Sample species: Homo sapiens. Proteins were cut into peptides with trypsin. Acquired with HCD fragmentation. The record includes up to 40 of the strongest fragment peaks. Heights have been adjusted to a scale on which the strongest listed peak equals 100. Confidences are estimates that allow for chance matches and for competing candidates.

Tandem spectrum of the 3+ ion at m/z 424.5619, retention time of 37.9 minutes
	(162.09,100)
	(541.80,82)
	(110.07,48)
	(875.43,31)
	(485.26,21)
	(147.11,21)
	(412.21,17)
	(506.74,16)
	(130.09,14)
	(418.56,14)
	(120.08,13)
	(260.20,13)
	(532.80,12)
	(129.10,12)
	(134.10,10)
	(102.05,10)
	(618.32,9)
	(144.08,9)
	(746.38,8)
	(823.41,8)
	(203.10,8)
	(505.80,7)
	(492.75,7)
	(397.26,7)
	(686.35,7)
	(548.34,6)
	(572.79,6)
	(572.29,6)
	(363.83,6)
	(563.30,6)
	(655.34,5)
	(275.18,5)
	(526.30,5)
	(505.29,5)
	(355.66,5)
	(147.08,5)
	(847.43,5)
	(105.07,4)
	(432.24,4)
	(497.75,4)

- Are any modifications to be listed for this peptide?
  The answer is yes: acetylation on the N-terminus.

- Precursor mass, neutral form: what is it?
  Evaluating 3 × (m/z − 1.00728) gives 1270.664 Da.

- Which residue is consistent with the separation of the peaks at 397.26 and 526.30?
  Difference 129.04, in line with glutamate (E) (residue mass 129.04).

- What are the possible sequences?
  (+42.01)-FLRASEEHLK (prob. 99%)

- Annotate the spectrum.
  y1 147.11 | y2 260.20 | y3 397.26 | y4 526.30 | y5 655.34 | y8++ 485.26 | y9++ 541.80 | b6 746.38 | b7 875.43 | b8++ 506.74 | y1-H2O 129.10 | y1-NH3 130.09 | y9-H2O++ 532.80 | a1 162.09 | a2 275.18 | a7 847.43 | precursor-H2O+++ 418.56 | imm E 102.05 | imm H 110.07 | imm F 120.08

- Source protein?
  Nucleoside diphosphate kinase B (NME2, P22392), residues 40 to 49.